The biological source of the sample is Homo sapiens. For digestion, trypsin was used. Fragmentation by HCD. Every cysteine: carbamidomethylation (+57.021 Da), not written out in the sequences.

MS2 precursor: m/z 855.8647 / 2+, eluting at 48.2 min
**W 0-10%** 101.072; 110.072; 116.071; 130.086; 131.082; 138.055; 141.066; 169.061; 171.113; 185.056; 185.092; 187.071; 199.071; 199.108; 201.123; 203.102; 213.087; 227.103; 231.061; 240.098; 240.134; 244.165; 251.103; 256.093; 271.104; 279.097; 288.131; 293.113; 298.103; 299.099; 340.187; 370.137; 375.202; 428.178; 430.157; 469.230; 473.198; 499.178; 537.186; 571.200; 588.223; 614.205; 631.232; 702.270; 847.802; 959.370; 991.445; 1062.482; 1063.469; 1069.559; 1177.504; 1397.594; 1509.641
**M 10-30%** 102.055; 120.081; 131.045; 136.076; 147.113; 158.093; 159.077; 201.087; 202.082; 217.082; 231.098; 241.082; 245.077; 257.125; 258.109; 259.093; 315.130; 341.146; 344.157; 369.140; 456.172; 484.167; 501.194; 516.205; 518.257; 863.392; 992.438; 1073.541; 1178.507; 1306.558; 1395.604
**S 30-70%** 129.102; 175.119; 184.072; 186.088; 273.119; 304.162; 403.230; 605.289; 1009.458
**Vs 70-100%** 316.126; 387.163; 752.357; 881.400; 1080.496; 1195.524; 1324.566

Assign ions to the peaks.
{"imm(Q)": 101.072, "imm(E)": 102.055, "imm(F)": 120.081, "b1": 131.045, "y1-NH3": 158.093, "int DA-CO": 159.077, "y1": 175.119, "b2-H2O": 184.072, "int AN": 186.088, "int DA": 187.071, "int AE": 201.087, "b2": 202.082, "int ED-CO": 217.082, "int QE-H2O": 240.098, "int ED": 245.077, "int ANA": 257.125, "int QE": 258.109, "a3": 288.131, "b3-NH3": 299.099, "y2": 304.162, "int NAE": 315.130, "b3": 316.126, "b4-NH3": 370.137, "b4": 387.163, "y3": 403.230, "int NAED": 430.157, "b5-NH3": 499.178, "b5": 516.205, "y4": 518.257, "y5": 605.289, "b6-NH3": 614.205, "b6": 631.232, "b7": 702.270, "y6": 752.357, "y7-H2O": 863.392, "y7": 881.400, "b9": 959.370, "y8-H2O": 991.445, "y8-NH3": 992.438, "y8": 1009.458, "y9-H2O": 1062.482, "y9-NH3": 1063.469, "y9": 1080.496, "y10-H2O": 1177.504, "y10-NH3": 1178.507, "y10": 1195.524, "y11-H2O": 1306.558, "y11": 1324.566, "y12": 1395.604, "y13": 1509.641}

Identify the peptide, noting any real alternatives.
(+43.01)-SANAEDAQEFSDVER
Chance of being right: 0.99

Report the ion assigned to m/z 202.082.
m/z 202.082 corresponds to b2, i.e. the first 2 residues (SA), charge 1+.